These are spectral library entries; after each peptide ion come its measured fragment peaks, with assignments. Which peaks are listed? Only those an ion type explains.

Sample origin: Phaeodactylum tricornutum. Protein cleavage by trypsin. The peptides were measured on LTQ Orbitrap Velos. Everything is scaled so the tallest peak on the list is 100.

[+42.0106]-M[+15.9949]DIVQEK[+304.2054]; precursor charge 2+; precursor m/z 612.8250
1) 162.06[6] (a1)
2) 185.16[2] (internal IV-CO)
3) 190.05[100] (b1)
4) 201.12[33] (internal DI-CO)
5) 213.16[1] (internal IV)
6) 228.13[4] (internal VQ)
7) 229.12[8] (internal DI)
8) 240.10[1] (internal QE-H2O)
9) 241.08[12] (b2-CH4SO)
10) 258.11[2] (internal QE)
11) 287.07[4] (b2-H2O)
12) 305.08[72] (b2)
13) 328.19[1] (internal DIV)
14) 354.17[2] (b3-CH4SO)
15) 390.17[15] (a3)
16) 418.16[9] (b3)
17) 451.32[19] (y1)
18) 562.35[4] (y2-H2O)
19) 580.36[13] (y2)
20) 690.41[4] (y3-H2O)
21) 691.39[10] (y3-NH3)
22) 708.42[8] (y3)
23) 807.48[8] (y4)
Confidence: firm, 99%

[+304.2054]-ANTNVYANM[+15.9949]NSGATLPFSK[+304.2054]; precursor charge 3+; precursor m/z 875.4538
1) 136.08[6] (imm. Y)
2) 202.08[2] (internal NS)
3) 217.13[6] (internal PF-CO)
4) 245.13[3] (internal PF)
5) 262.08[6] (internal NM[+15.9949])
6) 305.21[7] (intact tag)
7) 376.25[8] (b1)
8) 391.74[17] (y4++)
9) 448.28[3] (y5++)
10) 451.32[10] (y1)
11) 490.29[4] (b2)
12) 538.35[18] (y2)
13) 591.34[3] (b3)
14) 685.41[7] (y3)
15) 705.38[19] (b4)
16) 776.46[7] (a5)
17) 782.47[100] (y4)
18) 804.45[40] (b5)
19) 895.55[12] (y5)
20) 967.51[28] (b6)
21) 996.60[13] (y6)
22) 1038.55[26] (b7)
23) 1067.64[4] (y7)
24) 1124.66[7] (y8)
25) 1152.59[12] (b8)
26) 1211.69[4] (y9)
Confidence: firm, 99%

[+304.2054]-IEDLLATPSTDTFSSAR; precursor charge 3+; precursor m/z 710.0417
1) 157.10[7] (internal PS-CO)
2) 173.09[6] (internal AT)
3) 175.12[9] (y1)
4) 181.10[7] (internal TP-H2O)
5) 185.09[6] (internal PS)
6) 199.11[4] (internal TP)
7) 305.21[6] (intact tag)
8) 418.29[13] (b1)
9) 420.22[6] (y4)
10) 534.75[21] (y10++)
11) 547.33[9] (b2)
12) 567.29[6] (y5)
13) 611.79[8] (y12-H2O++)
14) 662.36[78] (b3)
15) 668.34[29] (y6)
16) 704.03[7] (precursor-H2O+++)
17) 747.45[5] (a4)
18) 775.45[100] (b4)
19) 783.36[19] (y7)
20) 884.41[18] (y8)
21) 888.53[44] (b5)
22) 959.57[33] (b6)
23) 971.44[30] (y9)
24) 1042.61[8] (b7-H2O)
25) 1050.49[9] (y10-H2O)
26) 1051.47[5] (y10-NH3)
27) 1060.62[9] (b7)
28) 1068.49[90] (y10)
29) 1169.54[12] (y11)
30) 1222.57[10] (y12-H2O)
31) 1240.57[8] (y12)
Confidence: firm, 99%

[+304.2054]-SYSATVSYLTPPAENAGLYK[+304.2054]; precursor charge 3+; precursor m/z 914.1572
1) 136.08[35] (imm. Y)
2) 215.14[4] (internal LT)
3) 266.15[5] (internal PPA)
4) 305.21[8] (intact tag)
5) 378.20[3] (internal YLT)
6) 392.24[5] (b1)
7) 395.19[9] (internal PPAE)
8) 451.32[18] (y1)
9) 509.24[4] (internal PPAEN)
10) 555.30[6] (b2)
11) 580.27[6] (internal PPAENA)
12) 614.38[14] (y2)
13) 633.85[7] (y9++)
14) 642.34[4] (b3)
15) 682.38[100] (y10++)
16) 695.36[3] (b4-H2O)
17) 713.37[16] (b4)
18) 732.90[3] (y11++)
19) 784.48[18] (y4)
20) 796.41[9] (b5-H2O)
21) 814.42[18] (b5)
22) 855.52[7] (y5)
23) 895.48[6] (b6-H2O)
24) 969.57[10] (y6)
25) 982.51[24] (b7-H2O)
26) 1000.52[23] (b7)
27) 1098.61[6] (y7)
28) 1145.57[19] (b8-H2O)
29) 1163.58[16] (b8)
30) 1169.64[4] (y8)
31) 1266.70[17] (y9)
32) 1276.67[17] (b9)
33) 1359.70[11] (b10-H2O)
34) 1363.75[40] (y10)
35) 1377.72[16] (b10)
36) 1464.80[4] (y11)
Confidence: firm, 99%

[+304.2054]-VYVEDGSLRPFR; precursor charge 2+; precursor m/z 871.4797
1) 112.09[10] (imm. R-NH3)
2) 136.08[15] (imm. Y)
3) 158.09[8] (y1-NH3)
4) 175.12[46] (y1)
5) 235.14[8] (internal YV-CO)
6) 263.14[9] (internal YV)
7) 376.28[28] (a1)
8) 402.21[23] (y3-NH3)
9) 404.28[100] (b1)
10) 416.74[8] (y7++)
11) 419.24[39] (y3)
12) 567.34[30] (b2)
13) 666.41[11] (b3)
14) 815.45[39] (y7-NH3)
15) 832.48[40] (y7)
16) 862.96[15] (precursor-NH3++)
17) 910.47[14] (b5)
18) 930.49[12] (y8-NH3)
19) 947.49[8] (y8)
20) 1059.52[8] (y9-NH3)
21) 1076.55[8] (y9)
22) 1158.59[8] (y10-NH3)
23) 1159.59[9] (y10-NH3 isotope)
24) 1320.66[9] (y11-H2O)
25) 1321.66[30] (y11-NH3)
26) 1338.68[10] (y11)
Confidence: firm, 99%

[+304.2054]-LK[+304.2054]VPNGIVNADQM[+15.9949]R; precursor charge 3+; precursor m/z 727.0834
1) 175.12[9] (y1)
2) 386.21[16] (y3-CH4SO)
3) 418.29[26] (b1)
4) 425.80[64] (b2++)
5) 450.21[12] (y3)
6) 475.33[93] (b3++)
7) 580.88[10] (b5++)
8) 609.39[19] (b6++)
9) 615.79[5] (y11++)
10) 665.93[16] (b7++)
11) 705.75[100] (precursor-CH4SO+++)
12) 715.47[6] (b8++)
13) 715.96[6] (b8++ isotope)
14) 721.41[10] (precursor-NH3+++)
15) 750.32[8] (y6)
16) 772.49[5] (b9++)
17) 785.39[13] (y7-CH4SO)
18) 849.38[12] (y7)
19) 850.59[8] (b2)
20) 865.52[10] (b11++)
21) 881.48[8] (y13++)
22) 949.66[9] (b3)
23) 1230.59[28] (y11)
24) 1265.65[6] (y12-CH4SO)
Confidence: firm, 99%